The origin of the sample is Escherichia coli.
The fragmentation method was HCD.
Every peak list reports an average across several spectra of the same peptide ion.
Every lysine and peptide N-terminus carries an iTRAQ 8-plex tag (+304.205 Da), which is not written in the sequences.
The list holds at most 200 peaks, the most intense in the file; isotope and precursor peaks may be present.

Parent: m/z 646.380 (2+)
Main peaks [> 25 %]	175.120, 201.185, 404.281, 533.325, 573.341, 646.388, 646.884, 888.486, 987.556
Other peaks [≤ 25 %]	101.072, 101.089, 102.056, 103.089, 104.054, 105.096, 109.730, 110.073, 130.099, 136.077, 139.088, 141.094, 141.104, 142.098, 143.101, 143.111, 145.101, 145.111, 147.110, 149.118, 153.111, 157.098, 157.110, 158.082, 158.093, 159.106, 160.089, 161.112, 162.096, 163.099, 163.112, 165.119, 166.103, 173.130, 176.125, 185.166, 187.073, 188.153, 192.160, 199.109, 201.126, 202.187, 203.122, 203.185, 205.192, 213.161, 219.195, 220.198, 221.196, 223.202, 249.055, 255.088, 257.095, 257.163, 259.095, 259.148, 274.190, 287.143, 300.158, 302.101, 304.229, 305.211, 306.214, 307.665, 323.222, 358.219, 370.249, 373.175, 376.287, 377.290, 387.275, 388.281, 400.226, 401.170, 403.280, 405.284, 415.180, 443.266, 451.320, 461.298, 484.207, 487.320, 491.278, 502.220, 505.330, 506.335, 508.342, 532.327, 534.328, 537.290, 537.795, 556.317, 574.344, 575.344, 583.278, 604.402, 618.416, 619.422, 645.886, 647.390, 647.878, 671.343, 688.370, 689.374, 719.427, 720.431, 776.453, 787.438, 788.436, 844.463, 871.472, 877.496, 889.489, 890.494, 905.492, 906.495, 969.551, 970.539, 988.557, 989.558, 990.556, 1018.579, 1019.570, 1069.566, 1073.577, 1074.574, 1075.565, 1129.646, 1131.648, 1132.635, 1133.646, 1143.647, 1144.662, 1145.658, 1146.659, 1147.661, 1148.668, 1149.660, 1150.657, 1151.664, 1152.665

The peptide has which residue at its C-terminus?
Arginine, written R.

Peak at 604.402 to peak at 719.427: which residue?
Peak-to-peak difference 115.025; matches aspartate (D), residue mass 115.027.

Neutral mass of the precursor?
The neutral mass is 1290.745 Da, from (m/z − 1.00728) × 2.

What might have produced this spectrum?
VTVDGEIVR (very strong)

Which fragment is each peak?
102.056 is Imm-E; 157.110 is y1-H2O; 158.093 is y1-NH3; 175.120 is y1; 176.125 is y1 isotope; 257.163 is y2-NH3; 274.190 is y2; 300.158 is GEI internal; 302.101 is DGE internal; 305.211 is whole tag; 306.214 is whole tag isotope; 370.249 is y3-NH3; 373.175 is TVDG internal; 376.287 is a1; 377.290 is a1 isotope; 387.275 is y3; 388.281 is y3 isotope; 401.170 is VDGE internal; 404.281 is b1; 405.284 is b1 isotope; 415.180 is DGEI internal; 487.320 is b2-H2O; 505.330 is b2; 506.335 is b2 isotope; 556.317 is y5-NH3; 573.341 is y5; 574.344 is y5 isotope; 575.344 is y5 2nd isotope; 604.402 is b3; 646.388 is parent++; 646.884 is parent++ isotope; 647.390 is parent++ 2nd isotope; 671.343 is y6-NH3; 688.370 is y6; 689.374 is y6 isotope; 719.427 is b4; 720.431 is b4 isotope; 776.453 is b5; 787.438 is y7; 788.436 is y7 isotope; 877.496 is a6; 888.486 is y8; 889.489 is y8 isotope; 890.494 is y8 2nd isotope; 905.492 is b6; 906.495 is b6 isotope; 1018.579 is b7; 1019.570 is b7 isotope

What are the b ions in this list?
b1, b2, b3, b4, b5, b6 and b7.

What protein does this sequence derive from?
Ribosomal small subunit pseudouridine synthase A (rsuA, P0AA43), residues 27 to 35.